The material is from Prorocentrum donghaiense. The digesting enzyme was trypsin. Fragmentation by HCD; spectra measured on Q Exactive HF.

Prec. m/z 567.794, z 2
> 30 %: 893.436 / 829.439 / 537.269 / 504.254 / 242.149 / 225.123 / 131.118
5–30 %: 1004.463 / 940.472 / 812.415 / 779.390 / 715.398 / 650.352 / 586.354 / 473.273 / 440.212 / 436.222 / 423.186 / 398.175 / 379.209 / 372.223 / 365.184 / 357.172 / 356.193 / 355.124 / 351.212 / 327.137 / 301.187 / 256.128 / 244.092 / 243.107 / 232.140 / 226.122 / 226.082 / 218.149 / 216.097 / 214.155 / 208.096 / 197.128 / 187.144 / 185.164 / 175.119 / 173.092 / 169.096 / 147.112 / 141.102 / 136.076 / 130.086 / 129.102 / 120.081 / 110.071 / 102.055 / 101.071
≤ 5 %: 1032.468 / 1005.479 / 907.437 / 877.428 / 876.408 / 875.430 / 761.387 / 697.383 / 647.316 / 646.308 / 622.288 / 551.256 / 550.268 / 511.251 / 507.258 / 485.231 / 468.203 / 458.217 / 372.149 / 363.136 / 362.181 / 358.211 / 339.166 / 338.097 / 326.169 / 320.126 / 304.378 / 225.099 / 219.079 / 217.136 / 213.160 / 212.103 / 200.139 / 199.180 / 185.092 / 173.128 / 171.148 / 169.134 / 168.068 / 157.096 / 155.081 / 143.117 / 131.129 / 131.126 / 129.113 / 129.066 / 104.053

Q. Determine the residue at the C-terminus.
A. K = lysine.

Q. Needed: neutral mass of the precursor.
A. 1133.573 Da, the result of (m/z minus 1.00728) times 2.

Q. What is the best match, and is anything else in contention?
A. LQNELTAM(+15.99)AK
Conf.: 0.99
Competing matches: none

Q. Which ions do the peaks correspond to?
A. 242.15 b2 | 829.44 y8-CH4SO | 893.44 y8 | 537.27 y5 | 225.12 b2-NH3 | 129.10 y1-H2O | 436.22 y4 | 650.35 y6 | 365.18 y3 | 147.11 y1 | 473.27 y5-CH4SO | 586.35 y6-CH4SO | 218.15 y2 | 372.22 y4-CH4SO | 130.09 y1-NH3 | 715.40 y7-CH4SO | 356.19 b3 | 1004.46 y9-NH3 | 779.39 y7 | 301.19 y3-CH4SO | 214.16 a2 | 101.07 immonium Q | 102.06 immonium E | 511.25 y9++ | 876.41 y8-NH3 | 468.20 b4-NH3 | 485.23 b4 | 200.14 y2-H2O | 339.17 b3-NH3 | 372.15 int QNE | 875.43 y8-H2O | 320.13 int TAM(+15.99) | 761.39 y7-H2O | 104.05 immonium M

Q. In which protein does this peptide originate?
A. Uncharacterized protein (PCOR1329_LOCUS47201, A0ABN9UC49, Prorocentrum cordatum), residues 28 to 37; number of other genes with the same peptide: 1.

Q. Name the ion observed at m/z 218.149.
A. That peak, m/z 218.149, is y2: the last 2 residues (AK), charge 1+.

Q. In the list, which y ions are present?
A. y1, y2, y3, y4, y5, y6, y7, y8 and y9.

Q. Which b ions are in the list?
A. b2, b3 and b4.